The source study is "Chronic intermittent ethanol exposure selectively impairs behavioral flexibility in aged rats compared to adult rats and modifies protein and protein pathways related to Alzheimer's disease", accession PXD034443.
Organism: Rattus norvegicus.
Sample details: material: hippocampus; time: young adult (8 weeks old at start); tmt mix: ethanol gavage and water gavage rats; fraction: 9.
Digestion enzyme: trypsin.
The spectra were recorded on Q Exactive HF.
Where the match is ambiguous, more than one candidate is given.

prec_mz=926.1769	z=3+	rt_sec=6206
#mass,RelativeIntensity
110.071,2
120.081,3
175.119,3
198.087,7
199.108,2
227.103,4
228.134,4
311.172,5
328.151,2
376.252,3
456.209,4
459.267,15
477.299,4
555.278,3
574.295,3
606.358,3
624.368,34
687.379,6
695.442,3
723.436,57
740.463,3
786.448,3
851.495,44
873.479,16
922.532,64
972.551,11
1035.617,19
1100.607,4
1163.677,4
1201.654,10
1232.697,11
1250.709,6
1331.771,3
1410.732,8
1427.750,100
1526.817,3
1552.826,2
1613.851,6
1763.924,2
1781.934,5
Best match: [TMTpro]-ATFVQALQSVPETQVSVLDNGLR
Match confidence: 99%
PTMs: a TMTpro tag on the N-terminus | Formula: C116[13C]7H203N31[15N]2O39 | Explained intensity: 94% | Backbone bonds with an ion: 19 of 22 | Organism: Rattus norvegicus | Precursor neutral mass: 2775.509 Da | Residues whose order the peaks leave open: P11-E12, N20-L22
Peak assignments:
120.081 Imm-F
175.119 y1
199.108 internal PE-CO
227.103 internal PE
228.134 internal VQ
328.151 internal PET
376.252 b1
456.209 internal PETQ
459.267 y4
477.299 b2
555.278 internal PETQV
574.295 y5
606.358 b3-H2O
624.368 b3
687.379 y6
695.442 a4
723.436 b4
786.448 y7
851.495 b5
873.479 y8
922.532 b6
972.551 y9
1035.617 b7
1100.607 y10
1163.677 b8
1201.654 y11
1232.697 b9-H2O
1250.709 b9
1331.771 b10-H2O
1410.732 y13-NH3
1427.750 y13
1526.817 y14
1613.851 y15